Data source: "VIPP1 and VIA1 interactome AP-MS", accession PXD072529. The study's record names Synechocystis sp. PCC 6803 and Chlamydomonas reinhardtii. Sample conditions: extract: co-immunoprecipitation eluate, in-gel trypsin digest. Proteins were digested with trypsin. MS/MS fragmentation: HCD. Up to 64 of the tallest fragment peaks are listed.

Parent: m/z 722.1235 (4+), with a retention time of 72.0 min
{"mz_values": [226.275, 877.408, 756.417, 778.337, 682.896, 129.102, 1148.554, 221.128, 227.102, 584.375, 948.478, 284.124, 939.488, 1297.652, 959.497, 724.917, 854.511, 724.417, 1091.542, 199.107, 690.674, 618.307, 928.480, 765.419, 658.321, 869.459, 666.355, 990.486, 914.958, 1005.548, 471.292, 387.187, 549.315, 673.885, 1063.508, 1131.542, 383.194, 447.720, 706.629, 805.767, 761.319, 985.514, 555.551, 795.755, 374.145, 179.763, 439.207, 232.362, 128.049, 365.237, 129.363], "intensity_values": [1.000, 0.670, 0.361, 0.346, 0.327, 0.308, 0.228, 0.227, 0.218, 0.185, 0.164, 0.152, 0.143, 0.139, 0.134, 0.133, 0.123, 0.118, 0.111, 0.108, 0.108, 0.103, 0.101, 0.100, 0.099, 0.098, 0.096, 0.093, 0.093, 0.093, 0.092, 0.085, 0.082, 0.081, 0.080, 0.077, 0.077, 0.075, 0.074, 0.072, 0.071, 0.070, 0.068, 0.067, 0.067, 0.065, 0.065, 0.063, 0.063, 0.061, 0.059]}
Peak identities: y1-H2O 129.102, internal PE-CO 199.107, internal PE 227.102, internal PEG 284.124, internal PLGD 383.194, y3-H2O 387.187, y7^2 439.207, b5 471.292, b6 584.375, y5 618.307, b14-H2O^2 673.885, b14^2 682.896, b15^2 756.417, y6-NH3 761.319, y6 778.337, b9 854.511, b17^2 869.459, y7 877.408, b19-H2O^2 939.488, y8 990.486, y9 1091.542, y10-NH3 1131.542, y10 1148.554
Peptide call: KAALSIGNVKPLGDM(+15.99)PEGTIVC(+57.02)NVEEK (strong, 90%)
Molecular formula: C123H209N33O42S2; Calculated mass: 2884.4674 Da; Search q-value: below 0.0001; Species: Chlamydomonas reinhardtii; Measured neutral mass: 2884.465 Da